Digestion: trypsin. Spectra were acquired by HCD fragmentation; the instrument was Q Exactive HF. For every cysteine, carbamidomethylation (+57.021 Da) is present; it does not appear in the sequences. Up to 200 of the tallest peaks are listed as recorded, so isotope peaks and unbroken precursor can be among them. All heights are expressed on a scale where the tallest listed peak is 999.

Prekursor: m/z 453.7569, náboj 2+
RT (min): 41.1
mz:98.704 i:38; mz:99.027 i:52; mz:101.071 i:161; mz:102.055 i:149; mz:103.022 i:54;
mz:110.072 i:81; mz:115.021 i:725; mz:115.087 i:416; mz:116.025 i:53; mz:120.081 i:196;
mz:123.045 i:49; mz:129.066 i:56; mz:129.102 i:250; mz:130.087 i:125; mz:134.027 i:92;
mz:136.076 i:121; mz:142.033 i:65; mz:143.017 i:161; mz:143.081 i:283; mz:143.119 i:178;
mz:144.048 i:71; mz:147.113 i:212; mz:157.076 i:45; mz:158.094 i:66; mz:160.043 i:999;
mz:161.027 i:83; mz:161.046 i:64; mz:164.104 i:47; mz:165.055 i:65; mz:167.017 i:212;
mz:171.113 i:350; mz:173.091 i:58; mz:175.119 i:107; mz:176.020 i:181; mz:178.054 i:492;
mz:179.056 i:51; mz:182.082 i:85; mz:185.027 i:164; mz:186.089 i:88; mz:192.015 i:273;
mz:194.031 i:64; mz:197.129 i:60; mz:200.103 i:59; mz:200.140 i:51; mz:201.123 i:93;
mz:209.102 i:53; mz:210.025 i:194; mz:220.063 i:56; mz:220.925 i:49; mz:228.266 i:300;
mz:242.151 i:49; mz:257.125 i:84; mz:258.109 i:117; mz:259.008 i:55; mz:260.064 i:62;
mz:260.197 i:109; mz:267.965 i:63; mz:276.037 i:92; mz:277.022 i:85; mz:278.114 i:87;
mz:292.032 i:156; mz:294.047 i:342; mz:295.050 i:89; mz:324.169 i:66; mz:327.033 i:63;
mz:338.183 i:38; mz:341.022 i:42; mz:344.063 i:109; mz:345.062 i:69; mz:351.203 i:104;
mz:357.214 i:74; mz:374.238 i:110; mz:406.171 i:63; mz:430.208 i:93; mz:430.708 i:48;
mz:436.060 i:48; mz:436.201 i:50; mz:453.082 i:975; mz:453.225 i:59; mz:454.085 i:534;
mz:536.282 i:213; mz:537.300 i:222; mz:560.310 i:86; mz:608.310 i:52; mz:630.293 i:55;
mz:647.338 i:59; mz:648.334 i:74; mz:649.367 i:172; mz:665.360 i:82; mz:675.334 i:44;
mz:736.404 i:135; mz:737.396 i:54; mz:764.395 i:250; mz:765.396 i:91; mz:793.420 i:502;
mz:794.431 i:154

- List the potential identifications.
  #1 LGAQYNLK 0.99

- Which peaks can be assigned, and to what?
  147.113: y1
260.197: y2
374.238: y3
537.300: y4
665.360: y5
736.404: y6
793.420: y7
171.113: b2
242.151: b3
129.102: y1-H2O
130.087: y1-NH3
357.214: y3-NH3
648.334: y5-NH3
630.293: b6-NH3
143.119: a2
101.071: imm(Q)
136.076: imm(Y)
Probably co-isolated: AADLGQGFK [z=2] - b2 143.081, b3 258.109, y3 351.203, y5 536.282, y6 649.367, y7 764.395